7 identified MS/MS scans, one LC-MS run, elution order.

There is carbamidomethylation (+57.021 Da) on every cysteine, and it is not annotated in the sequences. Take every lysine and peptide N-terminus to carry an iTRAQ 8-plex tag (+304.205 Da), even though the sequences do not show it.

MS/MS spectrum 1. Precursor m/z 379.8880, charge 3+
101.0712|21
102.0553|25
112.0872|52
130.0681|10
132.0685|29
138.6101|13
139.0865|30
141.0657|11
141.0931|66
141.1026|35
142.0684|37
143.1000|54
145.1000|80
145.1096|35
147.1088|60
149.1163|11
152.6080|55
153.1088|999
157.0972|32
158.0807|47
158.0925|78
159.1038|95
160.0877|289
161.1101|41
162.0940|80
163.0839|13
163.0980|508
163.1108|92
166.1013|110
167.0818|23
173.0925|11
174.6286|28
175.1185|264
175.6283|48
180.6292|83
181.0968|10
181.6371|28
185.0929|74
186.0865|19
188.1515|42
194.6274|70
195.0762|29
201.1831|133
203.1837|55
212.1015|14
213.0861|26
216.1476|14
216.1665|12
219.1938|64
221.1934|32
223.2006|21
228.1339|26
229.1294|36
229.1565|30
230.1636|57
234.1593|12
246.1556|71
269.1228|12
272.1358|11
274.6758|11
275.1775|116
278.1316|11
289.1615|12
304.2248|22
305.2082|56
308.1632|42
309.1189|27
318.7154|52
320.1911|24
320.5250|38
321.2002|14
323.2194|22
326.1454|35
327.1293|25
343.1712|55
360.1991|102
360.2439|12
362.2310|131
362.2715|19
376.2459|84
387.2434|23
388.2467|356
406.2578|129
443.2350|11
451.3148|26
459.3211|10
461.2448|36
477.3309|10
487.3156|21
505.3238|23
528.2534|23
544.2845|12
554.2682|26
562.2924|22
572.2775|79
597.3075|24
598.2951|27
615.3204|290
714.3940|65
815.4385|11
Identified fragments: y1 (175.1185), y2 (246.1556), y3 (360.1991), y4 (461.2448), y5 (562.2924), b1 (406.2578), b2 (505.3238), y1-NH3 (158.0925), y2-NH3 (229.1294), y3-NH3 (343.1712), y4-H2O (443.2350), y5-H2O (544.2845), y6-H2O (615.3204), y6-H2O++ (308.1632), y7-H2O (714.3940), b2-H2O (487.3156), a2 (477.3309), immonium R-NH3 (112.0872)
Assignment: TVATTNAR
Chance of being right: 99%
Not ruled out: n/a
Share of listed intensity explained: 20%
Stretches of unproven order: none

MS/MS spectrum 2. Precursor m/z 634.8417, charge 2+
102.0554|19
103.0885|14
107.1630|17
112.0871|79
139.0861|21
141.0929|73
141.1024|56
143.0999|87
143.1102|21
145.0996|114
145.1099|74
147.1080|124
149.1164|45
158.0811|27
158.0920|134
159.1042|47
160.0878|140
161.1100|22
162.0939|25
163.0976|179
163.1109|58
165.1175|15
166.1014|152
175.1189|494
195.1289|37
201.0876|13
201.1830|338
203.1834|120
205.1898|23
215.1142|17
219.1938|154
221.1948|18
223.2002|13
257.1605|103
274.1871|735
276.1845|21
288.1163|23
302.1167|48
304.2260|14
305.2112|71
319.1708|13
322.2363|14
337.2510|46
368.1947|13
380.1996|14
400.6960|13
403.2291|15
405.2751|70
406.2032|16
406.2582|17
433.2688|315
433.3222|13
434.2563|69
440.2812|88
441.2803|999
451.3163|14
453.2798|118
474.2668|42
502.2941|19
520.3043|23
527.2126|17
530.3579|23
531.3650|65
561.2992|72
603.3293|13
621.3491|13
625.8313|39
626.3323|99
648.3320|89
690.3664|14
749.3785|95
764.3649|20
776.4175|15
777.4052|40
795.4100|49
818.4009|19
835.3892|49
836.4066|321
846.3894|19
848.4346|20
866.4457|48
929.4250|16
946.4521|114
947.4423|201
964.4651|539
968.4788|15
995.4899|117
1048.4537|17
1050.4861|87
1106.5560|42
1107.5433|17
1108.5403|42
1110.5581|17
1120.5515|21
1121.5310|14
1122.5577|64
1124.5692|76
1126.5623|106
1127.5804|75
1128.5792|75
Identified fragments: y1 (175.1189), y2 (274.1871), y3 (403.2291), y4 (474.2668), y5 (561.2992), y6 (648.3320), y7 (749.3785), y8 (836.4066), b1 (433.2688), b2 (520.3043), b3 (621.3491), b5 (795.4100), b6 (866.4457), b7 (995.4899), y1-NH3 (158.0920), y2-NH3 (257.1605), y8-H2O (818.4009), b2-H2O (502.2941), b4-H2O (690.3664), b5-H2O (777.4052), b6-H2O (848.4346), a1 (405.2751), p-H2O++ (625.8313), p-NH3++ (626.3323), internal SAE (288.1163), immonium E (102.0554), immonium R-NH3 (112.0871), cleaved tag (305.2112)
Assignment: QSTSSAEVR
Chance of being right: 99%
Not ruled out: n/a
Share of listed intensity explained: 37%
Stretches of unproven order: none

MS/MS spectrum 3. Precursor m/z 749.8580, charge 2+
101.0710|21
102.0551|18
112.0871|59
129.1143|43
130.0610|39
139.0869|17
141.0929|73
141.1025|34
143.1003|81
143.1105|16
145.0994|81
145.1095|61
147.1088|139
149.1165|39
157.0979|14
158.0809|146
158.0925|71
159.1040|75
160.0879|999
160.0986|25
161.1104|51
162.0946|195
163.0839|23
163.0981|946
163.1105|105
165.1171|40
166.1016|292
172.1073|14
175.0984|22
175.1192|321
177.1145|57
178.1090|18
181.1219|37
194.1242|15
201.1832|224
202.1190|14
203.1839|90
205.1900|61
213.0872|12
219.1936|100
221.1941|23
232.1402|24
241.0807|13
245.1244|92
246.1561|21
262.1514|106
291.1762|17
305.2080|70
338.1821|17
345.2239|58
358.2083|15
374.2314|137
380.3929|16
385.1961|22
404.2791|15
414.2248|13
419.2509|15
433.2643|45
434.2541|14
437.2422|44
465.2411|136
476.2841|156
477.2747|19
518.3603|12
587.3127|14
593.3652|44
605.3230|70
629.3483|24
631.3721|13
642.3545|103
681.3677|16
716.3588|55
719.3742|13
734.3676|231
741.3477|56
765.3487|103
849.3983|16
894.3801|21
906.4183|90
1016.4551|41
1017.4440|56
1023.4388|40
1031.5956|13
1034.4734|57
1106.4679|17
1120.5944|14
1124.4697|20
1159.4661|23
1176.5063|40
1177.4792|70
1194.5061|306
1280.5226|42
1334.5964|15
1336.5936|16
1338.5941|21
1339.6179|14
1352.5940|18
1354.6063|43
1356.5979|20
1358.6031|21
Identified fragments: y1 (175.1192), y2 (262.1514), y4 (476.2841), y5 (605.3230), y6 (734.3676), y7 (849.3983), y8 (906.4183), y9 (1034.4734), b1 (465.2411), b4 (765.3487), b5 (894.3801), b6 (1023.4388), b7 (1124.4697), y1-NH3 (158.0925), y2-NH3 (245.1244), y3-NH3 (358.2083), y5-H2O (587.3127), y6-H2O (716.3588), y9-H2O (1016.4551), y9-NH3 (1017.4440), b7-H2O (1106.4679), a1 (437.2422), p-NH3++ (741.3477), immonium Q (101.0710), immonium E (102.0551), immonium R-NH3 (112.0871), immonium R (129.1143)
Assignment: CQGDEETLSR
Chance of being right: 99%
Not ruled out: n/a
Share of listed intensity explained: 26%
Stretches of unproven order: none

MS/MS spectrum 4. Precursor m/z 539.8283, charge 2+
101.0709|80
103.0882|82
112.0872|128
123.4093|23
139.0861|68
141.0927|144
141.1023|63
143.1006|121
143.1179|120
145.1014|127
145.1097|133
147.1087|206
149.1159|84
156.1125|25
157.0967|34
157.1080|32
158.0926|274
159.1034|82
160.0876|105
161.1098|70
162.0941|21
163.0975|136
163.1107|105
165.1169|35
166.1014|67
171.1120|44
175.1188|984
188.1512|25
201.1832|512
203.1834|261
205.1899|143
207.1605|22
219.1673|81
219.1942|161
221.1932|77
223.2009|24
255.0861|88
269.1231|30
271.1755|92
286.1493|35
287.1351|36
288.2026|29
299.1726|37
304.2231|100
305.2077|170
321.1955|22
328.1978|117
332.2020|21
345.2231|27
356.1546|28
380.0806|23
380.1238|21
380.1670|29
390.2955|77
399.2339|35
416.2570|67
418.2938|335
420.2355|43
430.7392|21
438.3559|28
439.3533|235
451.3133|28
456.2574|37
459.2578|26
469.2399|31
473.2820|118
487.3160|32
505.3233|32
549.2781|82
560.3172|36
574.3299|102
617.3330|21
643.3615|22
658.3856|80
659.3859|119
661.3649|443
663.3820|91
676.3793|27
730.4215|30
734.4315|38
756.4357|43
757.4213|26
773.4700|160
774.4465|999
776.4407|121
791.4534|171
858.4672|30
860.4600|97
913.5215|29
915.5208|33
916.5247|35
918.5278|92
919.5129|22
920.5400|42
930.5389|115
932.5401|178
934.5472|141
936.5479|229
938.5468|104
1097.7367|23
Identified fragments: y1 (175.1188), y2 (288.2026), y3 (345.2231), y4 (416.2570), y5 (473.2820), y6 (574.3299), y7 (661.3649), b1 (418.2938), b2 (505.3233), b5 (734.4315), b6 (791.4534), y1-H2O (157.1080), y1-NH3 (158.0926), y2-NH3 (271.1755), y3-NH3 (328.1978), y4-NH3 (399.2339), y5-NH3 (456.2574), b2-H2O (487.3160), a1 (390.2955), internal TGAG (287.1351), internal GAGI (299.1726), immonium R-NH3 (112.0872)
Assignment: LSTGAGIR
Chance of being right: 99%
Not ruled out: n/a
Share of listed intensity explained: 31%
Stretches of unproven order: none

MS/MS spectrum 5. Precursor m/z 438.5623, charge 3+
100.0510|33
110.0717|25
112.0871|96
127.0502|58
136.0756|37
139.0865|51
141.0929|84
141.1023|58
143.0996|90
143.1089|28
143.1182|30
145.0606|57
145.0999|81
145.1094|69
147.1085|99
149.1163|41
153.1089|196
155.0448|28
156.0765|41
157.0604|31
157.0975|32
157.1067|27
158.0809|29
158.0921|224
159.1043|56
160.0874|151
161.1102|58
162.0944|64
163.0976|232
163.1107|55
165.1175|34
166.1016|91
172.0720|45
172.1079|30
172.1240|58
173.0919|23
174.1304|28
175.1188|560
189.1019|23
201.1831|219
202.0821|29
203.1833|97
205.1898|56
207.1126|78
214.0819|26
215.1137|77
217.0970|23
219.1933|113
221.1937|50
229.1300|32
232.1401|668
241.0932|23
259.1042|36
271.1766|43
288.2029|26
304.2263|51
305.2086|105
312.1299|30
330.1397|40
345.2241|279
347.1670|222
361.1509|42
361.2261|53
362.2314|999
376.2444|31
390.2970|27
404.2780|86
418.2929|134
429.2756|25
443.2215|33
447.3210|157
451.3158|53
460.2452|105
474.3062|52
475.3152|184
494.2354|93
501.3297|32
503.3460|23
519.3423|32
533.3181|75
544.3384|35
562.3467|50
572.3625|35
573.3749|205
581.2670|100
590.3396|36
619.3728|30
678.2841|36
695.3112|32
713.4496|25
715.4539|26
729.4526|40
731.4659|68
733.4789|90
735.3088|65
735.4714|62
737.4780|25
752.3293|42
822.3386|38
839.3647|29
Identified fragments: y1 (175.1188), y2 (232.1401), y3 (347.1670), y4 (494.2354), y5 (581.2670), y6 (695.3112), y7 (752.3293), y8 (839.3647), b1 (362.2314), b2 (475.3152), b3 (562.3467), b4 (619.3728), y1-H2O (157.1067), y1-NH3 (158.0921), y2-NH3 (215.1137), y3-NH3 (330.1397), y6-NH3 (678.2841), y7-NH3 (735.3088), y8-NH3 (822.3386), b3-H2O (544.3384), a2 (447.3210), internal SG-H2O (127.0502), internal SG (145.0606), internal GN (172.0720), internal NS (202.0821), internal SGN-H2O (241.0932), internal SGN (259.1042), immonium R-NH3 (112.0871)
Assignment: GISGNSFDGR
Chance of being right: 99%
Not ruled out: n/a
Share of listed intensity explained: 47%
Stretches of unproven order: none

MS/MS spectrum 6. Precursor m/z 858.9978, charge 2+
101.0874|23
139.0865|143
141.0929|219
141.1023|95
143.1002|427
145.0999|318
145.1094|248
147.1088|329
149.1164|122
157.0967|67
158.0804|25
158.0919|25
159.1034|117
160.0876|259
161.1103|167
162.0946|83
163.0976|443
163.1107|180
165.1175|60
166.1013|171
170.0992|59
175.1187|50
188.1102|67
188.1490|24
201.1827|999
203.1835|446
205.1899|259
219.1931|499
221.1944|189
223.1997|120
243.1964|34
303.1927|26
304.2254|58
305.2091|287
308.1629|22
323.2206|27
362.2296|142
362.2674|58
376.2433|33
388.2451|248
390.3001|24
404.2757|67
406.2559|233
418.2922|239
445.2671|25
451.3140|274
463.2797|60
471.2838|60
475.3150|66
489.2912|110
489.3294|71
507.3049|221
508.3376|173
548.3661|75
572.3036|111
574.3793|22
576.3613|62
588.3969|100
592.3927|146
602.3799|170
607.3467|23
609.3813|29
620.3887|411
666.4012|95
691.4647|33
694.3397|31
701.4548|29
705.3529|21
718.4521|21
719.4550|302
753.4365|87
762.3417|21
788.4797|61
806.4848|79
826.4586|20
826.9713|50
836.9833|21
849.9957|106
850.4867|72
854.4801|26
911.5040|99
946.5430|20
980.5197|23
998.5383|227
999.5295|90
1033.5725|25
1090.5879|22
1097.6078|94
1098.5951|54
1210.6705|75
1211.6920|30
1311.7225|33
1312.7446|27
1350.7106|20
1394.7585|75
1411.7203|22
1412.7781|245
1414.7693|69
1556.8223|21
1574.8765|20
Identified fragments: y1 (451.3140), y2 (508.3376), y3 (609.3813), y4 (666.4012), y5 (753.4365), y6 (854.4801), y7 (911.5040), y8 (998.5383), y9 (1097.6078), y10 (1210.6705), y11 (1311.7225), b1 (406.2559), b2 (507.3049), b3 (620.3887), b4 (719.4550), b5 (806.4848), y8-H2O (980.5197), b2-H2O (489.2912), b3-H2O (602.3799), b4-H2O (701.4548), b5-H2O (788.4797), b7-H2O (946.5430), b8-H2O (1033.5725), b9-H2O (1090.5879), a3 (592.3927), a4 (691.4647), p-H2O++ (849.9957), p-NH3++ (850.4867), cleaved tag (305.2091)
Assignment: TTLVSGTSGTGK
Chance of being right: 99%
Not ruled out: n/a
Share of listed intensity explained: 29%
Stretches of unproven order: none

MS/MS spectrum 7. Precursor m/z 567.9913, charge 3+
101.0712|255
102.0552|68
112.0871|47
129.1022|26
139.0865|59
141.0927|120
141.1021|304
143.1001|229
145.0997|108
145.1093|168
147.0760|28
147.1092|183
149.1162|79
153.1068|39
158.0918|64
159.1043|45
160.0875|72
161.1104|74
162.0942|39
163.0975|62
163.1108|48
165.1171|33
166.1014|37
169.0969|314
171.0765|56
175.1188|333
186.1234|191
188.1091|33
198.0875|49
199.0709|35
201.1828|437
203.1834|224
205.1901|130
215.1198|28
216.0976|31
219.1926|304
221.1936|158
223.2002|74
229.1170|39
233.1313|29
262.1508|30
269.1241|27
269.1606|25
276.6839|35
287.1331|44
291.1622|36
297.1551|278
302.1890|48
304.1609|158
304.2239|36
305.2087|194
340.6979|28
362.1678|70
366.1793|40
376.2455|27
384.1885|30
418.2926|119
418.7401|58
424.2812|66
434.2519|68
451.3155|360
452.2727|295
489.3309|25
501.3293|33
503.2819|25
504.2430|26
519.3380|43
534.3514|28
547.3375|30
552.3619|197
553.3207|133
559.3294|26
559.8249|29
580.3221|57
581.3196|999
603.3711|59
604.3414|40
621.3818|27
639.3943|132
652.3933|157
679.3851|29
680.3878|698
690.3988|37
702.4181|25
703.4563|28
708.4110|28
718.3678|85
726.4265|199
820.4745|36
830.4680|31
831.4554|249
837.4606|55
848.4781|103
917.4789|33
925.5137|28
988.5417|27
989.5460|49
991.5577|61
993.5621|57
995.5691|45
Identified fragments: y1 (451.3155), y2 (552.3619), y2++ (276.6839), y3 (639.3943), y4 (726.4265), y6 (925.5137), b1 (452.2727), b2 (581.3196), b3 (680.3878), b5 (848.4781), y2-H2O (534.3514), y3-H2O (621.3818), y4-H2O (708.4110), y5-NH3 (837.4606), y5-H2O++ (418.7401), y7-NH3++ (503.2819), b5-H2O (830.4680), a1 (424.2812), a2 (553.3207), a3 (652.3933), internal AQS-H2O (269.1241), internal AQS (287.1331), internal PAQ (297.1551), immonium Q (101.0712), immonium E (102.0552), cleaved tag (305.2087)
Assignment: FEVPAQSSTK
Chance of being right: 99%
Not ruled out: n/a
Share of listed intensity explained: 42%
Stretches of unproven order: none

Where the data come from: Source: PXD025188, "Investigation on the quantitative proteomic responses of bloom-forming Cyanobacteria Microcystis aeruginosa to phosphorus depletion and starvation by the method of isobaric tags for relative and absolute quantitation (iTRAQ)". Species: Microcystis aeruginosa. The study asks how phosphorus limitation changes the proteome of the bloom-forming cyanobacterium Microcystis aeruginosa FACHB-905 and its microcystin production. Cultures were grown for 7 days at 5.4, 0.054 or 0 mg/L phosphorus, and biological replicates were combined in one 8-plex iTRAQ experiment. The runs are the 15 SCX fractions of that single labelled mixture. Digestion protease: trypsin. Fragmentation was carried out by HCD, with Q Exactive HF as the instrument.